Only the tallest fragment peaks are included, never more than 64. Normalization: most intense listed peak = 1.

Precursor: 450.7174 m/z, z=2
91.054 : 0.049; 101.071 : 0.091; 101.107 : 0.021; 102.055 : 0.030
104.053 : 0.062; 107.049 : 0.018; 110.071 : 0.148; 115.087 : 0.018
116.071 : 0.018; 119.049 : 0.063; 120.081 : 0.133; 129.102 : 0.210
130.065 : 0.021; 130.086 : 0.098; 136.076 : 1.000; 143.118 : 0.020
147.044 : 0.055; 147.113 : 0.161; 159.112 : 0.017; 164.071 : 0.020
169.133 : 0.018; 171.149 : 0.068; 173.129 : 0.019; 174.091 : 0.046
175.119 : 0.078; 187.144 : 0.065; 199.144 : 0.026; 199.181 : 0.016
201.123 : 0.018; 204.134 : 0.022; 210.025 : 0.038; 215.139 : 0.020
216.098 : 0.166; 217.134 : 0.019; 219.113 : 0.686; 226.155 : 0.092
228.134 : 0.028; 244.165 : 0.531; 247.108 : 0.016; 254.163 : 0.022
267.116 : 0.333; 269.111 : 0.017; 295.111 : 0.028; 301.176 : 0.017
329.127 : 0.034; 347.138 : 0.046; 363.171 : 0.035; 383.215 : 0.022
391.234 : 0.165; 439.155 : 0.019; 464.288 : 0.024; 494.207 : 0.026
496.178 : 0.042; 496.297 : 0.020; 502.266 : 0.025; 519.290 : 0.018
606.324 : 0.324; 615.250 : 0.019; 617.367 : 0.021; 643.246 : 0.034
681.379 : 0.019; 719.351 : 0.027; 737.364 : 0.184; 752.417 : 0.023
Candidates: {"YMSQFPK": 0.99}
PTMs: none; Molecular formula: C42H61N9O11S; Matched intensity: 65%; Bonds covered: 6 of 6; Protein: Polypeptide N-acetylgalactosaminyltransferase 5 (GALNT5, Q7Z7M9); Taxon: Homo sapiens; Measured neutral mass: 899.420 Da; Stretches of unproven order: none
Marked peaks: y_1 = 147.11; y_2 = 244.17; y_3 = 391.23; y_4 = 519.29; y_5 = 606.32; y_6 = 737.36; b_2 = 295.11; y_1-H2O = 129.10; y_1-NH3 = 130.09; y_2-H2O = 226.16; y_4-NH3 = 502.27; y_6-H2O = 719.35; a_2 = 267.12; internal-SQ = 216.10; internal-MSQ-H2O = 329.13; internal-MSQ = 347.14; internal-MSQF = 494.21; imm Q = 101.07; imm K = 101.11; imm M = 104.05; imm F = 120.08; imm Y = 136.08

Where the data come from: Derived from Homo sapiens. Proteins were cut into peptides with trypsin. Acquired with HCD fragmentation.